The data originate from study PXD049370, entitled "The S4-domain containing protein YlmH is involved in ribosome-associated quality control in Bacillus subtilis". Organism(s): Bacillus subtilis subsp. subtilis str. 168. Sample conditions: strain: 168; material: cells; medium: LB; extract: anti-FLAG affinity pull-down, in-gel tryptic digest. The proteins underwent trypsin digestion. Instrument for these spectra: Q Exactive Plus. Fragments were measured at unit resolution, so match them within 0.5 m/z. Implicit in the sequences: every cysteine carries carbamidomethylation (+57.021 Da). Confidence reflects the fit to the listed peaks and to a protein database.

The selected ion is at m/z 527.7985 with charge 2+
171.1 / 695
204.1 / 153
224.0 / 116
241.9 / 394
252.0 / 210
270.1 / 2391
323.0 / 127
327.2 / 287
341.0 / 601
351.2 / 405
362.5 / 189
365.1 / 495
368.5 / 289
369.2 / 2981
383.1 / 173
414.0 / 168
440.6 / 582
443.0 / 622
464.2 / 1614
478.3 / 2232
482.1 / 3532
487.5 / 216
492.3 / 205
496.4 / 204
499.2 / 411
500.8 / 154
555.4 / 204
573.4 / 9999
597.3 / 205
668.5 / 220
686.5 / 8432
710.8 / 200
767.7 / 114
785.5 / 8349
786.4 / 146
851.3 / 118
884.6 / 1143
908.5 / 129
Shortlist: {"(+42.01)-GAVVLPNGTGK": "moderate, 70%", "something unlisted": "very low, 30%"}
Observed mass: 1053.582 Da
Labelled peaks: b2 171.1, y2 204.1, b3 270.1, b4-18 351.2, b4 369.2, y9^2 443.0, b5-18 464.2, y10^2 478.3, b5 482.1, y6-18 555.4, y6 573.4, y7-18 668.5, y7 686.5, y8 785.5, y8 M+1 786.4, y9 884.6, b10 908.5